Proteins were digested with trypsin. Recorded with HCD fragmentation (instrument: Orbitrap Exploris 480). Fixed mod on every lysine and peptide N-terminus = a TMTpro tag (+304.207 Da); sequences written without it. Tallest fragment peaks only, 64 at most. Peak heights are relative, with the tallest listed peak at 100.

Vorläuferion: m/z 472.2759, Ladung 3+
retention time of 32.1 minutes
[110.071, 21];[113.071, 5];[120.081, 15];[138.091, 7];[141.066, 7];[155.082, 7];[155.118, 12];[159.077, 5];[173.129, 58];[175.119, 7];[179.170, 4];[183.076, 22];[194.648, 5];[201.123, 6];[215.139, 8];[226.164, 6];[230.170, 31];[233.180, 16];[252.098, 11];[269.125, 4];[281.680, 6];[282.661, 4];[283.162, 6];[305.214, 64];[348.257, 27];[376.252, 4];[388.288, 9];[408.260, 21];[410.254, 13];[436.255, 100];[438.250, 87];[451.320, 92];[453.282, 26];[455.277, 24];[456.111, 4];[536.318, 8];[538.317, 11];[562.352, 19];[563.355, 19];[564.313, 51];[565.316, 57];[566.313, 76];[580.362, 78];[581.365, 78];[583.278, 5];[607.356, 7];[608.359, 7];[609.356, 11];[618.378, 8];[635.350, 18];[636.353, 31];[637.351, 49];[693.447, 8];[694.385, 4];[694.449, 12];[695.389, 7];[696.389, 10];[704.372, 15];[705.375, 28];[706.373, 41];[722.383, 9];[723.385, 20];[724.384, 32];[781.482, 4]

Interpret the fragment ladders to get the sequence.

The precursor is at m/z 472.2759, its charge is 3+, and its neutral mass is 1413.806 Da.

y series, C-terminal end first, starting from the mass of water plus a proton (19.018):
y1 451.320: +432.302 = K(+304.21)
y2 580.362: +129.042 = E
y3 693.447: +113.085 = L/I
Intact peptide (MH+) less the final y ion: 721.37 = a gap, not read here

b fragments, read from the N-terminus, starting with one proton (1.007):
b1 436.255: +435.248 = M with the terminal +304.21
b2 564.313: +128.058 = Q
b3 635.350: +71.037 = A
b4 722.383: +87.033 = S
Difference between MH+ less water and the last b ion: 674.42 = a gap, not read here

For the matched peptide, MQASIEK, the calculated mass is 1413.815 Da. Note that the steps do not separate L from I.

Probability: 99%
Annotation:
436.26 b1
451.32 y1
580.36 y2
305.21 whole tag
564.31 b2
408.26 a1
562.35 y2-H2O
635.35 b3
704.37 b4-H2O
722.38 b4
536.32 a2
693.45 y3
607.36 a3
281.68 y2-H2O²⁺
226.16 y1²⁺
694.39 a4